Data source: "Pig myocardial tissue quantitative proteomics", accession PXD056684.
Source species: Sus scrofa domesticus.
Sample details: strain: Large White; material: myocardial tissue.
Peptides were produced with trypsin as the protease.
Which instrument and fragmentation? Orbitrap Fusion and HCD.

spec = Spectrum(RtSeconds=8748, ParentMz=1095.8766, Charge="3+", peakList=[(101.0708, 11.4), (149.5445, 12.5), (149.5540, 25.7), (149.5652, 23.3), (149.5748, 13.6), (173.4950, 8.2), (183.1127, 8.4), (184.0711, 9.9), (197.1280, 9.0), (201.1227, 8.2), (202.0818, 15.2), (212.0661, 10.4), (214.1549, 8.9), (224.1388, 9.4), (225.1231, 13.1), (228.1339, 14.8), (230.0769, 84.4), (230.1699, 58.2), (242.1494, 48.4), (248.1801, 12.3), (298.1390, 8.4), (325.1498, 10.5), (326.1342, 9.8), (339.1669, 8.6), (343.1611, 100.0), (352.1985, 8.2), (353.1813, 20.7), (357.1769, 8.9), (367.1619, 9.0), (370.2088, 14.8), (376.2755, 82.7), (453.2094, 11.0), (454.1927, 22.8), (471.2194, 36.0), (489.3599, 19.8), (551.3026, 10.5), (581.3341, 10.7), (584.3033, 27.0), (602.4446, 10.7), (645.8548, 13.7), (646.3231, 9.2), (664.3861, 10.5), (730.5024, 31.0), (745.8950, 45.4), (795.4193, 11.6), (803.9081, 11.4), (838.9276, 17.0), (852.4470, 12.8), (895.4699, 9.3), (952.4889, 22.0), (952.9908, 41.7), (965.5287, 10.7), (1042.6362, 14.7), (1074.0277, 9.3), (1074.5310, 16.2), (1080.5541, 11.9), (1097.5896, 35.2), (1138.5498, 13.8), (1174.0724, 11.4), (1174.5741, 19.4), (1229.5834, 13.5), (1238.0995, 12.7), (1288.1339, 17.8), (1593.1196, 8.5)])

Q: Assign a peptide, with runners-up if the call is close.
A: NDLQLQVQAEQDNLADAEERC(cam)DQLIK(tmt) (99%)

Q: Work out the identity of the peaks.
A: 101.0708 = imm Q, 202.0818 = a2, 212.0661 = b2-H2O, 214.1549 = internal LQ-CO, 228.1339 = internal QV, 230.0769 = b2, 230.1699 = cleaved tag, 242.1494 = internal LQ, 325.1498 = b3-H2O, 326.1342 = b3-NH3, 343.1611 = b3, 357.1769 = internal DLQ, 370.2088 = internal QLQ, 376.2755 = y1, 453.2094 = b4-H2O, 454.1927 = b4-NH3, 471.2194 = b4, 489.3599 = y2, 581.3341 = y7++, 584.3033 = b5, 602.4446 = y3, 645.8548 = y8++, 730.5024 = y4, 745.8950 = y10++, 838.9276 = y12++, 895.4699 = y13++, 952.4889 = y14++, 952.9908 = y14++ isotope, 1074.0277 = y16++, 1074.5310 = y16++ isotope, 1138.5498 = y17++, 1174.0724 = y18++, 1174.5741 = y18++ isotope, 1229.5834 = y19-NH3++, 1238.0995 = y19++

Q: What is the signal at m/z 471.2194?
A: The ion at m/z 471.2194 is b4, corresponding to the first 4 residues (NDLQ), charge 1+.

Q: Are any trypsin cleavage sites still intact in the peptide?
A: Uncut after R20; total 1.

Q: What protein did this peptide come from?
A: Myosin-7 (MYH7, P79293), residues 885 to 910; the same sequence is also encoded elsewhere (other genes: 15).

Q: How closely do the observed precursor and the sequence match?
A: The theoretical m/z is 1095.8788, which gives an error of -2.0 ppm.